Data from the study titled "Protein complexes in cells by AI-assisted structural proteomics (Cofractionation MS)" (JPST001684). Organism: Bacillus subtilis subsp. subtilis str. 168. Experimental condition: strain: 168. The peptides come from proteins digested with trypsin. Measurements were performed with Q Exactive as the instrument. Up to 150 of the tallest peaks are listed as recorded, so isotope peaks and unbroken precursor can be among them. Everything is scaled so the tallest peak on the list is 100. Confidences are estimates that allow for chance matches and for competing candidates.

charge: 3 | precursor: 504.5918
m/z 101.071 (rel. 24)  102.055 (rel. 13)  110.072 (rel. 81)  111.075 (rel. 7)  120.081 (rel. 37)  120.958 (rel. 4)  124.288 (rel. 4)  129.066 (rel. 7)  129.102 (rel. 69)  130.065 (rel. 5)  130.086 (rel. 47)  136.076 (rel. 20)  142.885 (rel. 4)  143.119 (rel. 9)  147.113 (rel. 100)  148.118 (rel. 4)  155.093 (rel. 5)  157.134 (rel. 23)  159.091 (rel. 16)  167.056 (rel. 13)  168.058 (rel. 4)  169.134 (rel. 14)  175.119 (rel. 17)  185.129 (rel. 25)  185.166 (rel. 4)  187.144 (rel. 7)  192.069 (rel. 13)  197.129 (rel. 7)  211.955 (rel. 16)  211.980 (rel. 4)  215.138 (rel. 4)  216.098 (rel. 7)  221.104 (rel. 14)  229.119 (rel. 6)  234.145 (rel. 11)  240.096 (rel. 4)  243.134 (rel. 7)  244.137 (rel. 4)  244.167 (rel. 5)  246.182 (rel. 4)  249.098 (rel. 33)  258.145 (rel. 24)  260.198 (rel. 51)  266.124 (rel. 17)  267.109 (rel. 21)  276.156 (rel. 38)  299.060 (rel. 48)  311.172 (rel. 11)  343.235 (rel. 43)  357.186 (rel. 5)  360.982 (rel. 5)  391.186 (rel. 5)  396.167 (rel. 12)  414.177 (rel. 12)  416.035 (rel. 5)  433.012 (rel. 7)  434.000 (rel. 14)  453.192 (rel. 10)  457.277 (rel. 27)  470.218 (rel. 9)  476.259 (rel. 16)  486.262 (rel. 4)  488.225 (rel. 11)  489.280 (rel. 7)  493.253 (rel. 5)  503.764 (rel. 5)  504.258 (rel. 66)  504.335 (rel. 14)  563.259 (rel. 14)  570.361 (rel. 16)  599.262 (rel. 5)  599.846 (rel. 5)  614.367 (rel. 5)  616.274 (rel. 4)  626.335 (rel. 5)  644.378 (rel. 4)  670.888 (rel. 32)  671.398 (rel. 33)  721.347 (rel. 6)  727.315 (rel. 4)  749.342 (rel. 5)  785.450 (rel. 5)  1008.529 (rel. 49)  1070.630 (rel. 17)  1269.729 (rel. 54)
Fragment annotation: 147.113: y1 +K; 246.182: y2 +V; 343.235: y3 +P; 457.277: y4 +N; 570.361: y5 +I; 785.450: y7 +NT; 267.109: b2 +EH; 414.177: b3 +F; 599.262: b5 +GQ; 727.315: b6 +Q; 129.102: y1-H2O; 130.086: y1-NH3; 249.098: b2-H2O; 396.167: b3-H2O; 453.192: b4-H2O; 102.055: a1; 311.172: int. NPV; 101.071: imm. Q; 110.072: imm. H; 120.081: imm. F; 111.075: imm. H isotope; 148.118: y1 isotope
Likeliest peptide: EHFGQQNTINPVK, 0.99
PTMs: none
Calculated mass: 1510.7528 Da
Bonds covered: 9 of 12
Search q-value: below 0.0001
From protein: SPbeta prophage-derived uncharacterized protein YopQ (yopQ, O34448)
Residues: 269-281
Observed mass: 1510.754 Da